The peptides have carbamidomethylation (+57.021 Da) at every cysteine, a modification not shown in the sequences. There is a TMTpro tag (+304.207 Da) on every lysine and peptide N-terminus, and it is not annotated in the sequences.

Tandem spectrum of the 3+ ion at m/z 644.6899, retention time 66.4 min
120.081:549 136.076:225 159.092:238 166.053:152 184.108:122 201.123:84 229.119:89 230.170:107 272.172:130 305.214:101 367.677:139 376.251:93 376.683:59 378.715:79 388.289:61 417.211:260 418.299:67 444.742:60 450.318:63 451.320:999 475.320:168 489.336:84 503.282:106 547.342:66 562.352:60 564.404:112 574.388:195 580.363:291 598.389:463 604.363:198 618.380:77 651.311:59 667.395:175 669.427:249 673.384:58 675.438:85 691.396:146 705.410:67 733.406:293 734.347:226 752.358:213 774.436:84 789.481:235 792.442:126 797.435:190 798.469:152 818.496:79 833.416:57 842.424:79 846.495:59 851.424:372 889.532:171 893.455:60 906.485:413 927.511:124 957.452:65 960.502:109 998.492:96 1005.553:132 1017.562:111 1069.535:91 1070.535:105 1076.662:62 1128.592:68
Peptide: ALDSTNVEEAFK
Reliability: 99%
Modifications: only the fixed ones; Theoretical neutral mass: 1931.0497 Da; Precursor mass error: -0.9 ppm; Backbone bonds with an ion: 11 of 11; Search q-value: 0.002; Species: Mus musculus
Identified fragments:
y_1	451.320
y_2	598.389
y_3	669.427
y_4	798.469
y_5	927.511
b_1	376.251
b_2	489.336
b_3	604.363
b_4	691.396
b_5	792.442
b_6	906.485
b_7	1005.553
b_4-H2O	673.384
b_5-H2O	774.436
imm(F)	120.081
tag ion	305.214

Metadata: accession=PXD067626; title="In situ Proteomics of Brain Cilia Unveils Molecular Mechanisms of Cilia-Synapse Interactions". Sample from Mus musculus. Streptavidin bead enrichment of biotinylated proteins, on-bead trypsin digestion, TMTpro labelling, pooling, high-pH reversed-phase fractionation (6 or 12 fractions); nanoLC on Accucore C18 with FAIMS on Orbitrap Exploris 480 or Ascend, HCD MS2. Sample details: extract: streptavidin-enriched biotinylated proteins; fraction: fraction 5. Digested with trypsin. How were the ions fragmented? By HCD.